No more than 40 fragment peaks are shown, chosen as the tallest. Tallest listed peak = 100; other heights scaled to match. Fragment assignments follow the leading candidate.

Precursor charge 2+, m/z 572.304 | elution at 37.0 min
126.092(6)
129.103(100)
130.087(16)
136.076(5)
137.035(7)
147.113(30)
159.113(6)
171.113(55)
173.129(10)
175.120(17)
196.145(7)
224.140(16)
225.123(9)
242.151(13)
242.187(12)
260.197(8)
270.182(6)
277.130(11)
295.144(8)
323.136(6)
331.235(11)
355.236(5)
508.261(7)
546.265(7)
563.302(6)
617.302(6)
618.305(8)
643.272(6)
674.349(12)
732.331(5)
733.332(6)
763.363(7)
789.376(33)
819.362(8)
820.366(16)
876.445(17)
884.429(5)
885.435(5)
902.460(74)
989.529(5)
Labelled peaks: 147.113 y1, 260.197 y2, 331.235 y3, 674.349 y6, 789.376 y7, 902.460 y8, 242.151 b2, 355.236 b3, 129.103 y1-H2O, 130.087 y1-NH3, 242.187 y2-H2O, 885.435 y8-NH3, 224.140 b2-H2O, 225.123 b2-NH3, 563.302 precursor-H2O++
Peptide: [+42.0106]-AKLDNNDALK (confidence 0.85)
Modified residues: acetylation on the N-terminus; Calculated mass: 1142.5932 Da; Bond coverage: 6 of 9; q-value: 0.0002; Protein: Isocitrate dehydrogenase [NADP] (692823, Q2F681); Residues: 341-350; Neutral mass: 1142.593 Da; Residues the ladder does not order: A1-K2, N5-D7

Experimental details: Sample origin: Bombyx mori. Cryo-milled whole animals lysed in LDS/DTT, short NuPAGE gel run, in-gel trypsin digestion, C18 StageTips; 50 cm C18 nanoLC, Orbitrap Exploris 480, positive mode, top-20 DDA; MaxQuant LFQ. Conditions of this sample: material: whole animal; time: pupa, day 3 post-pupation; stage: pupa. Protease for the digest: trypsin. Instrument: Orbitrap Exploris 480 (fragmentation by HCD).